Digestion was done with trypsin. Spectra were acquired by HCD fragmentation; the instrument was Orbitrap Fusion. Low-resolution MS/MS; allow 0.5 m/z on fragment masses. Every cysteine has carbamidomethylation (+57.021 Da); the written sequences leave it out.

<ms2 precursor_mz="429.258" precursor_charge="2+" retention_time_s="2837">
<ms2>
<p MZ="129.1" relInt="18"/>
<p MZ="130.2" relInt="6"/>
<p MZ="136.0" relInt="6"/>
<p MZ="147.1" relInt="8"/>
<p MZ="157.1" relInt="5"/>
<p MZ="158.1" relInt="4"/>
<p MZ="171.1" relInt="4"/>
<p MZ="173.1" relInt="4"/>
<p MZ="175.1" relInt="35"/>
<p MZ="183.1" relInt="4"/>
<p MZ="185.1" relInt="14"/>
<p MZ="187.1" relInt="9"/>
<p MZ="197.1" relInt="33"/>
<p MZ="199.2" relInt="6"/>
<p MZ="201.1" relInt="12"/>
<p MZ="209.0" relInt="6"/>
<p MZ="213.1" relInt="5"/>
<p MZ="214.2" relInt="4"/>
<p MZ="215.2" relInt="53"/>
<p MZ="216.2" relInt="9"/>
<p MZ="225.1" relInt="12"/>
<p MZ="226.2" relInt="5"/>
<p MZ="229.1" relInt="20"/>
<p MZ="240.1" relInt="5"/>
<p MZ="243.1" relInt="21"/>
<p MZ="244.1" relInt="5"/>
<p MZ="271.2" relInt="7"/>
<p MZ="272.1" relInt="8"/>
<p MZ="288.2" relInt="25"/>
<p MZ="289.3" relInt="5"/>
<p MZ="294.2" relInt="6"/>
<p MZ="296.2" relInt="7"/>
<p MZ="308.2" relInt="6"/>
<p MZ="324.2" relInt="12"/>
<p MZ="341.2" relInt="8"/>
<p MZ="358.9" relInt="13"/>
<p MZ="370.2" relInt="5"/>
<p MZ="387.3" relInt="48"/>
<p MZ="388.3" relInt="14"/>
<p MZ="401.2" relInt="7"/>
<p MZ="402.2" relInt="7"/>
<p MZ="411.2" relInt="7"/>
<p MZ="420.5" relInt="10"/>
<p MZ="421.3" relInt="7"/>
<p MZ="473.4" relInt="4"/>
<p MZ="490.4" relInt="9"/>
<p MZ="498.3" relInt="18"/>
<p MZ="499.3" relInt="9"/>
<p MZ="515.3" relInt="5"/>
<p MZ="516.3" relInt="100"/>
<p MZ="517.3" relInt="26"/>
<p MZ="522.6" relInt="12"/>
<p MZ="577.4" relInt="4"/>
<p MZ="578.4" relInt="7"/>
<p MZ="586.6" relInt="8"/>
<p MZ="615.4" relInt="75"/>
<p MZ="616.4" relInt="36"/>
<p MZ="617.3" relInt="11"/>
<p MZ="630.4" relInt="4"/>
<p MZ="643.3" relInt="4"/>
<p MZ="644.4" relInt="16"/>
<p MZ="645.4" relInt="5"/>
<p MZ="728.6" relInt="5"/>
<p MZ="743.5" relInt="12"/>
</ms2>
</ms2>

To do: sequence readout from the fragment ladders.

Precursor at m/z 429.258 and 2+, hence neutral mass 856.501 Da.

Take water plus a proton (19.018) as the start and read the y series from the C-terminus:
y1 175.1: +156.1 = R
y2 288.2: +113.1 = L/I
y3 387.3: +99.1 = V
y4 516.3: +129.0 = E
y5 615.4: +99.1 = V
y6 728.6: +113.2 = L/I
Gap from the last y ion to MH+: 128.9 = E

Calculated mass 856.502 Da; matched peptide ELVEVIR. Caveat: nothing in these steps tells L from I.

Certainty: very strong, 99%
Labelled peaks: y(4) = 516.3, y(5) = 615.4, a(2) = 215.2, y(3) = 387.3, y(5) 13C = 616.4, y(1) = 175.1, y(4) 13C = 517.3, y(2) = 288.2, b(2) = 243.1, y(4)-H2O = 498.3, y(3) 13C = 388.3, b(2)-H2O = 225.1, b(3)-H2O = 324.2, p-H2O++ = 420.5, y(2)-NH3 = 271.2, y(5)++ = 308.2, y(6) = 728.6, y(1)-H2O = 157.1